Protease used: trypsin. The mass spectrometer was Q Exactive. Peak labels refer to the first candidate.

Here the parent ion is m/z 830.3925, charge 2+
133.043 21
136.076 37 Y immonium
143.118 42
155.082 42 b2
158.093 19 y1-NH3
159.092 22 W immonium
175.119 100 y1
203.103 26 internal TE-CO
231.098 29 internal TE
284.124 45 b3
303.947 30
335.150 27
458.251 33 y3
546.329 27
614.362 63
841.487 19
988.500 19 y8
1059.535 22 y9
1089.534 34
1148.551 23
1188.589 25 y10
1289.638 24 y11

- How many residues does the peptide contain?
  Its length is 15 residues.

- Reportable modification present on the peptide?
  No modifications to list.

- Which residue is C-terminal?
  Arginine, written R.

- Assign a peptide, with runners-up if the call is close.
  PGESTEANGPVYPWR
How sure: 99%